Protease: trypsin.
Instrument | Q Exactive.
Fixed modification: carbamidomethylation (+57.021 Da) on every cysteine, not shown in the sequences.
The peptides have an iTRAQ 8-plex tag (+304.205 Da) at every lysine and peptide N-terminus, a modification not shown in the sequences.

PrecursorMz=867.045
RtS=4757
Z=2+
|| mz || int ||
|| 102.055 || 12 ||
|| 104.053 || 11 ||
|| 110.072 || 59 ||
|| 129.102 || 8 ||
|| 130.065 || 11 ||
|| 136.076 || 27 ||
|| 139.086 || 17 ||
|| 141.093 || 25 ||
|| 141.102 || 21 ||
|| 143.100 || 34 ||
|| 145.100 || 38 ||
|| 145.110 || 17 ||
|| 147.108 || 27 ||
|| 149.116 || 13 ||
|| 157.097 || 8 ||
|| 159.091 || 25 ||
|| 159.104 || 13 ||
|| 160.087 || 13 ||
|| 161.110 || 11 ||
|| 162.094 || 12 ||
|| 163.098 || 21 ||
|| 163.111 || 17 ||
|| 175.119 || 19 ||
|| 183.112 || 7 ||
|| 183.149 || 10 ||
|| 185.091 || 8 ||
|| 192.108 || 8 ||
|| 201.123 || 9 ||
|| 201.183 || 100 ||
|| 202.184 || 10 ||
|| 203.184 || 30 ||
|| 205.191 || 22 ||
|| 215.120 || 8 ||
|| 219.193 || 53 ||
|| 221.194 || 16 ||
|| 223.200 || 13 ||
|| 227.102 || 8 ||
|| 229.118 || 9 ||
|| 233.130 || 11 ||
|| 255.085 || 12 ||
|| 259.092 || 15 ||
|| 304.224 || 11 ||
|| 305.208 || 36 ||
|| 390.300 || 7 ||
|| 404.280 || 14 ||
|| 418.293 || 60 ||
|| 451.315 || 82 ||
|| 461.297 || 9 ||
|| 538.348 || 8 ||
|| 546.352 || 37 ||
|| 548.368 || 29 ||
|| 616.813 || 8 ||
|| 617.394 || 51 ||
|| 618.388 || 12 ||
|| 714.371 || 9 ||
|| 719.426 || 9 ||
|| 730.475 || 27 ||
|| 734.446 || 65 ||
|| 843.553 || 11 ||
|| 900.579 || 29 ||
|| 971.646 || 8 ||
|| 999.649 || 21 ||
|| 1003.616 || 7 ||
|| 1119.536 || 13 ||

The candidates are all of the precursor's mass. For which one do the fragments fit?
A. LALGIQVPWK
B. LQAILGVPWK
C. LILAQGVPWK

Answer: B
Series b and y, matched ions: 5 for A, 10 for B and 6 for C.

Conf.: confident
Matched peaks: 451.315 [y1] | 734.446 [y3] | 418.293 [b1] | 617.394 [b3] | 546.352 [b2] | 305.208 [intact tag] | 900.579 [b6] | 730.475 [b4] | 159.091 [Imm-W] | 999.649 [b7] | 843.553 [b5] | 971.646 [a7] | 1003.616 [y6] | 390.300 [a1]